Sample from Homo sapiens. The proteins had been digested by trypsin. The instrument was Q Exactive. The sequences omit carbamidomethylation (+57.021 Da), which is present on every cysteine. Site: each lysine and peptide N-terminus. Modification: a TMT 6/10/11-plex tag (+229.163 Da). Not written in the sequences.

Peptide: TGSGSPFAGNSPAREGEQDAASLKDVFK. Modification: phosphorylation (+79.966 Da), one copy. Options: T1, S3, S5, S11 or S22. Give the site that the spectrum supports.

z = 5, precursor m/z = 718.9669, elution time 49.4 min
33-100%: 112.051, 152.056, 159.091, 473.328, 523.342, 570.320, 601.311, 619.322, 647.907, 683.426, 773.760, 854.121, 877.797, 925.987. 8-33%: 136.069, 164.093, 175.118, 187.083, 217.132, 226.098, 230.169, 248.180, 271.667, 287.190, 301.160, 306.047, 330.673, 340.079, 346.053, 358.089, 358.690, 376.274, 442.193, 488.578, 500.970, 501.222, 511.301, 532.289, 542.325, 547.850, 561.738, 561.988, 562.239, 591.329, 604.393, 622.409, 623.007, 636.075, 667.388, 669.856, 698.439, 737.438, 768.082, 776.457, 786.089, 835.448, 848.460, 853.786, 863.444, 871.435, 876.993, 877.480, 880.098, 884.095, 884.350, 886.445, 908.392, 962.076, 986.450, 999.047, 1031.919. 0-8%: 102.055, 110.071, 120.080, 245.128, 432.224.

b5 at 619.322, b7 at 863.444 and y20³⁺ at 886.445 can be explained by S11 but not by S5. Supporting ion data: b4 at 532.289, b5 at 619.322 and b7 at 863.444. Fit: S11, not S3. The signal assigned to b4 at 532.289, b5 at 619.322 and b7 at 863.444 is compatible with S11 and not with T1. So it is S11: TGSGSPFAGNS(ph)PAREGEQDAASLKDVFK.

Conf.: 0.98
Matched peaks: 102.055 immonium E; 120.080 immonium F; 230.169 intact tag; 376.274 y1; 523.342 y2; 532.289 b4; 547.850 y5²⁺; 591.329 a5; 601.311 b5-H2O; 604.393 y6²⁺; 619.322 b5; 622.409 y3; 647.907 y7²⁺; 683.426 y8²⁺; 737.438 y4; 773.760 y17³⁺; 776.457 y10²⁺; 835.448 a7; 863.444 b7; 886.445 y20³⁺